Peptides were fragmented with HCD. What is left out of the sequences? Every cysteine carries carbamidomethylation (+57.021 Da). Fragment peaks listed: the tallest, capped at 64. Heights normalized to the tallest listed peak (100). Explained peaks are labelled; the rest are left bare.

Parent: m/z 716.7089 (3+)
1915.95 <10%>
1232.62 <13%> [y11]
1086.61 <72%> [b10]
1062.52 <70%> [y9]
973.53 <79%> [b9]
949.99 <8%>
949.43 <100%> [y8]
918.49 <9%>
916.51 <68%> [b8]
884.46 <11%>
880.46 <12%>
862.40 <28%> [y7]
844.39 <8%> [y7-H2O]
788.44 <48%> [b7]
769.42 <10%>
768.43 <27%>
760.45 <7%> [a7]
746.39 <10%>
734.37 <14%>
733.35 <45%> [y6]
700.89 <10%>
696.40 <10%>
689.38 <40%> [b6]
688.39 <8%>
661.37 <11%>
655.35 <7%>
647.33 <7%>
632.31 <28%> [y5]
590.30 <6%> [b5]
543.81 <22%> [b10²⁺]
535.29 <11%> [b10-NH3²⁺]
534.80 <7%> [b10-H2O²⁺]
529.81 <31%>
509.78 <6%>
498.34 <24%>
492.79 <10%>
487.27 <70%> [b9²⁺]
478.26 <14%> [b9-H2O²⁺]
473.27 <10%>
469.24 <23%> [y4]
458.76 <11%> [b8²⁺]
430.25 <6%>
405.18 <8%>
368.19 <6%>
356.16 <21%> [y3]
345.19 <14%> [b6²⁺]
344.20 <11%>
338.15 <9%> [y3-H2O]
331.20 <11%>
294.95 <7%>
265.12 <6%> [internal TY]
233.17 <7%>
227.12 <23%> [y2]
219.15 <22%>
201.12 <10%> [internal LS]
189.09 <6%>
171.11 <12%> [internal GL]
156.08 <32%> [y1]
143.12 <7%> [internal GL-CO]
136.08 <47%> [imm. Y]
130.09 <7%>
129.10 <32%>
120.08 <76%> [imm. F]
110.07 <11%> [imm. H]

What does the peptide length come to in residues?
Peptide length = 19 residues.

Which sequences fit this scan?
TGFRQVVQGLLSETYLEAH (0.99)

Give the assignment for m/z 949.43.
At m/z 949.43 the ion is y8, which denotes the last 8 residues (SETYLEAH), charge 1+.

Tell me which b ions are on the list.
b5, b6, b7, b8, b9 and b10.

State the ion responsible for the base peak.
For m/z 949.43, the assignment is y8: the last 8 residues (SETYLEAH), charge 1+.

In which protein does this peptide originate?
DNA replication licensing factor MCM7 (MCM7, P33993), residues 283 to 301.